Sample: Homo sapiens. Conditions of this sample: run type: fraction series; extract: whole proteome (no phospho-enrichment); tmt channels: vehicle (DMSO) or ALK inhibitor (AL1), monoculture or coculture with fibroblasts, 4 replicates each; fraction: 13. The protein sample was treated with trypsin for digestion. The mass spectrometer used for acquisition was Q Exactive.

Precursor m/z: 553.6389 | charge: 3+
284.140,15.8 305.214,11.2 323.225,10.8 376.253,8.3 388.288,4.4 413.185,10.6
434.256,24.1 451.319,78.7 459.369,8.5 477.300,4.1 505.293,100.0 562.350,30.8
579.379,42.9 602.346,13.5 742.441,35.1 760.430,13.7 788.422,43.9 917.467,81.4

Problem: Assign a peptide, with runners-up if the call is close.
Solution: (tmtpro)-EAPWEYQK(tmtpro)
Conf.: almost certain, 99%

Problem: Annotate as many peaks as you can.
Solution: b2 at 505.293 | b5 at 917.467 | y1 at 451.319 | b4 at 788.422 | y2 at 579.379 | y3 at 742.441 | y2-NH3 at 562.350 | b1 at 434.256 | internal-PW at 284.140 | a4 at 760.430 | b3 at 602.346 | intact tag at 305.214 | a2 at 477.300

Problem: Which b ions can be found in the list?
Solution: b1, b2, b3, b4 and b5.